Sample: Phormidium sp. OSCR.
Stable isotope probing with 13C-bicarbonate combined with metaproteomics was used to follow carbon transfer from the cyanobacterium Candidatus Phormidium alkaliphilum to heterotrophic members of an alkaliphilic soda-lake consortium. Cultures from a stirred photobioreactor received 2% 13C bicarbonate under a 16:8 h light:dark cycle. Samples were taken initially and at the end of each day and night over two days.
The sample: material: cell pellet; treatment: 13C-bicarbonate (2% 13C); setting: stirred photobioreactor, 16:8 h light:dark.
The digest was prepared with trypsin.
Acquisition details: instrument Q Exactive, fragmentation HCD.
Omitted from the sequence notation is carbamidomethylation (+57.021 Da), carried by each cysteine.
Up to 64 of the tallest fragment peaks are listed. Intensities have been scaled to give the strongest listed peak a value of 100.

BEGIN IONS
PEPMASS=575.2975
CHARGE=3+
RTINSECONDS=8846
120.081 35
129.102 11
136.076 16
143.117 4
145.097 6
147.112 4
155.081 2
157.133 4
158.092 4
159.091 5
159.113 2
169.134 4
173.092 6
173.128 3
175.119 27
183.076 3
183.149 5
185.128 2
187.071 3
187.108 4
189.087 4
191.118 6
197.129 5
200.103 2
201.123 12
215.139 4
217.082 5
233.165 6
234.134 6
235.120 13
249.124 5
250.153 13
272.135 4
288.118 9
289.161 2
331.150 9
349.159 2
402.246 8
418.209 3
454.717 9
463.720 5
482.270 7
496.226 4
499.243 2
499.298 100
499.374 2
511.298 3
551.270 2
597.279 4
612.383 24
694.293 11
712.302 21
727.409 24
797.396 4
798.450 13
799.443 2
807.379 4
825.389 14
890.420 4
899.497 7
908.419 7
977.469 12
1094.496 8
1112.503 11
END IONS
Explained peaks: none made
Match: unknown